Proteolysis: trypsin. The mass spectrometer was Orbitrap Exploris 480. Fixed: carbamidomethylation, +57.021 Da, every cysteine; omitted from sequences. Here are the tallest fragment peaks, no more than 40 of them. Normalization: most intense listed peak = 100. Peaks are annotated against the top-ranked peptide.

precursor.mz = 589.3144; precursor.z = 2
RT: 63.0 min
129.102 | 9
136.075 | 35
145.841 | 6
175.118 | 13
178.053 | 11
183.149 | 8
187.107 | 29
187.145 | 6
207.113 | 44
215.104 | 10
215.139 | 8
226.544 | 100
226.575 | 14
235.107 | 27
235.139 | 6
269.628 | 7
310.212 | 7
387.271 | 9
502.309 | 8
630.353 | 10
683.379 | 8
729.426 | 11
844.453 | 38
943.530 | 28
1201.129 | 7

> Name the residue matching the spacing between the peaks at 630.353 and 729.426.
Observed difference: 99.073. Matching residue: valine (V). Residue mass: 99.068.

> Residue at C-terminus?
Arginine, written R.

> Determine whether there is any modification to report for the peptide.
None to report.

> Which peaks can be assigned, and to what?
175.118 is y1, 387.271 is y3, 630.353 is y5, 729.426 is y6, 844.453 is y7, 943.530 is y8, 235.107 is b2, 207.113 is a2, 187.107 is internal VD-CO, 215.104 is internal VD, 136.075 is immonium Y

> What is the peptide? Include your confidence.
* AYVDVQDIVR	99%

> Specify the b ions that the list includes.
b2.

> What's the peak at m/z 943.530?
That's y8 at m/z 943.530, in other words the last 8 residues (VDVQDIVR), charge 1+.

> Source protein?
S-adenosylmethionine synthase (metK, A0A172T341, Fervidobacterium pennivorans), residues 60 to 69 (shared; other genes: 1).

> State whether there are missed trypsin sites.
No.